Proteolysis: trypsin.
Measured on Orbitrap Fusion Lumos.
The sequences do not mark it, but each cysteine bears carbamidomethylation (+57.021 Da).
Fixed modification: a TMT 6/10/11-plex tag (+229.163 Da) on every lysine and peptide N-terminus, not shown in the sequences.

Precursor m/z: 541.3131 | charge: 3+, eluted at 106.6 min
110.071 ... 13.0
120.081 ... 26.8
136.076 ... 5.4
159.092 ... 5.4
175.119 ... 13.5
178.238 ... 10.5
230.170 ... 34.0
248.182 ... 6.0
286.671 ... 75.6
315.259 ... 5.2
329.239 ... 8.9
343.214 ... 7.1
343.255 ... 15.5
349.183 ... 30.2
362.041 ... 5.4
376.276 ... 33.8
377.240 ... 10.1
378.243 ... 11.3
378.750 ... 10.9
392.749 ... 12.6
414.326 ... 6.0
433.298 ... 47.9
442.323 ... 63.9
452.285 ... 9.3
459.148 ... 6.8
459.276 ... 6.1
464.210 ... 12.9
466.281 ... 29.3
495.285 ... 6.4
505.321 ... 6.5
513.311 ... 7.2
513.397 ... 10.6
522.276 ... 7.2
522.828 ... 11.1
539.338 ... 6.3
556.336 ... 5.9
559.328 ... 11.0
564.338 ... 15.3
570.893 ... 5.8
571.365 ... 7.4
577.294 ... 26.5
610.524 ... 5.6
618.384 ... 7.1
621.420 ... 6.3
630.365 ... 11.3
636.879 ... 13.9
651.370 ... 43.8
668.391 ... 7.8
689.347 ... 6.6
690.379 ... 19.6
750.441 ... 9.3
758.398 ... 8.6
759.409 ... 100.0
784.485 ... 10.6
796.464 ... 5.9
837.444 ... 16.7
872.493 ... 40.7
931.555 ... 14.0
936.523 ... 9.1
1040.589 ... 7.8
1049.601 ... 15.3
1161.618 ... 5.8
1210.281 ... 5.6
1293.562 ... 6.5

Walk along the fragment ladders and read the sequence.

Neutral mass 1620.917 Da (precursor m/z 541.3131, 3+).

We read the y series from the C-terminus, starting from water plus a proton (19.018):
y1 376.276: +357.258 = K(+229.16)
y2 433.298: +57.022 = G
y3 564.338: +131.040 = M
y4 651.370: +87.032 = S
y5 750.441: +99.071 = V
From the final y ion to the full peptide (MH+): 871.48 = an unassigned stretch

Beginning at a proton (1.007), read the b ions from the N-terminus:
b1 329.239: +328.232 = V with the terminal +229.16
b3 559.328: +230.089 = a gap consistent with E + T, or M + V
b4 630.365: +71.037 = A
b5 759.409: +129.044 = E
b6 872.493: +113.084 = L/I

These steps get as far as V(230.089 Da)AELVSMGK, leaving the gaps open. Mass does not tell L from I, so L stands for either.

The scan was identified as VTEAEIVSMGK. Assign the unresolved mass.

Gap 230.089 -> TE (230.090)
Its calculated mass is 1620.916 Da, and the precursor gives 1620.917.

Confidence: confident, 99%
Peak labels: cleaved tag (230.17), b1 (329.24), y1 (376.28), y2 (433.30), b3 (559.33), y3 (564.34), b4 (630.37), y4 (651.37), y5 (750.44), b5 (759.41), b6 (872.49), b8-H2O (1040.59)